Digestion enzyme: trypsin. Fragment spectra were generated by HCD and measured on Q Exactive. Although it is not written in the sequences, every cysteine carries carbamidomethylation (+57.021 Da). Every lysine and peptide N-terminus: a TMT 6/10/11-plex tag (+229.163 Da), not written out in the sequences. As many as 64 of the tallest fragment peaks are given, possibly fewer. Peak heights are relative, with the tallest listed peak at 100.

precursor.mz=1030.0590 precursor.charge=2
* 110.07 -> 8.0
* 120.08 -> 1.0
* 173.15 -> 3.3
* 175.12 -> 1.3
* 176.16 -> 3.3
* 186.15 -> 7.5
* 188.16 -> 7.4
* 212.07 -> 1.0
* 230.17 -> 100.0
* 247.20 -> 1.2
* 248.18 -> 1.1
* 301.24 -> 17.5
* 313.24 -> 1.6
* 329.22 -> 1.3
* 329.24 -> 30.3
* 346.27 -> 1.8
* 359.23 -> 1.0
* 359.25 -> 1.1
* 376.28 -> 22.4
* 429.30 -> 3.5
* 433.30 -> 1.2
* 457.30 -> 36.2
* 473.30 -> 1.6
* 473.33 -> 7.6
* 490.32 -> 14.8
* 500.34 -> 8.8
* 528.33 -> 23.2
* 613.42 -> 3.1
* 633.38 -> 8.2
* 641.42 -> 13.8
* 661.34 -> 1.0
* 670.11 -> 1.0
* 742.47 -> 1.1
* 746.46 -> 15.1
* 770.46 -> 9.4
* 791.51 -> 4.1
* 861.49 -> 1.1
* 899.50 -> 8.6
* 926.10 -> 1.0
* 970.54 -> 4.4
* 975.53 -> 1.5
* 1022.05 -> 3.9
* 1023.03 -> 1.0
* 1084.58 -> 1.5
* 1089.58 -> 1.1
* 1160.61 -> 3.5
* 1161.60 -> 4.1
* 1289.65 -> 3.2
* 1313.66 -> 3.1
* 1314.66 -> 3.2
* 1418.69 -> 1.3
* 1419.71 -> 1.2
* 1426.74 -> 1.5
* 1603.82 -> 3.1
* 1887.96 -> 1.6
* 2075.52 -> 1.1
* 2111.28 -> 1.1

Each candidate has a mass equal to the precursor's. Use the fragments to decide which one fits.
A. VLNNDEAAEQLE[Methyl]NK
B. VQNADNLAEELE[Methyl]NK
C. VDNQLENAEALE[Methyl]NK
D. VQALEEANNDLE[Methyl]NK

Option D. Tally of matched b and y ions: 7 for A, 8 for B, 7 for C and 20 for D.

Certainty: high
Peak assignments: intact tag (230.17) | a1 (301.24) | b1 (329.24) | y1-NH3 (359.25) | y1 (376.28) | a2 (429.30) | b2 (457.30) | y2-NH3 (473.30) | y2 (490.32) | a3 (500.34) | b3 (528.33) | a4 (613.42) | y3 (633.38) | b4 (641.42) | a5 (742.47) | y4 (746.46) | b5 (770.46) | y5 (861.49) | b6 (899.50) | b7 (970.54) | y6 (975.53) | b8 (1084.58) | y7 (1089.58) | y8 (1160.61) | y8 13C (1161.60) | y9 (1289.65) | b10 (1313.66) | b10 13C (1314.66) | y10 (1418.69) | b11 (1426.74)